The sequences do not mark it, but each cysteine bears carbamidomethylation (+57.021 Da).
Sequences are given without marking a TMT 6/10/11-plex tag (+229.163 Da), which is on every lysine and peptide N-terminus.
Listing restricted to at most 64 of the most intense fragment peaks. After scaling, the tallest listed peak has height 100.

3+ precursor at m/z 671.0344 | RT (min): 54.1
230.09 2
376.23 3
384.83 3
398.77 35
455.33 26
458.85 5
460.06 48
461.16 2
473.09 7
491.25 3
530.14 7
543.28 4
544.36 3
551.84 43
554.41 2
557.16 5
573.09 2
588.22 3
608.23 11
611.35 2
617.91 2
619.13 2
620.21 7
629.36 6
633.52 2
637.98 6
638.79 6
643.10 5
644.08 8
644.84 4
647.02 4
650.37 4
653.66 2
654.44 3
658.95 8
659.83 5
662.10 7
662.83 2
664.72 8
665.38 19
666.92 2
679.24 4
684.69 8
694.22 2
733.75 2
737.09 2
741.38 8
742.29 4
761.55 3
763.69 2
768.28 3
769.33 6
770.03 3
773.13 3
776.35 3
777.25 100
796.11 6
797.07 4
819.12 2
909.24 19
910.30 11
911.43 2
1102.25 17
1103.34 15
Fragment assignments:
473.09,y2 +PK
530.14,y3 +G
644.08,y4 +N
773.13,y5 +E
1102.25,y8 +PTM
551.84,y8^2
608.23,y9^2 +I
658.95,b4
796.11,b5 +H
398.77,b5^2
909.24,b6 +I
455.33,b6^2
684.69,b10^2
741.38,b11^2 +N
664.72,precursor-H2O^3
797.07,b5 iso1
910.30,b6 iso1
Likeliest peptide: GQMLHIPTMENGPK
Reliability: high, 99%
Modified residues: only the fixed ones; Formula: C82[13C]8H149N21[15N]2O24S2; Monoisotopic mass: 2010.0796 Da; Precursor mass error: +0.9 ppm; Matched intensity: 41%; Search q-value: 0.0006; Source protein: Branched-chain-amino-acid aminotransferase, cytosolic (Bcat1, P24288); Organism: Mus musculus; Residues whose order the peaks leave open: G1-L4, P7-M9, P13-K14

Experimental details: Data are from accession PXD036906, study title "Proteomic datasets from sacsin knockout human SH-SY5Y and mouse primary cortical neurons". Sample species: Mus musculus. The proteins underwent trypsin digestion. Fragmentation: CID. Expect fragment mass errors of up to 0.5 m/z.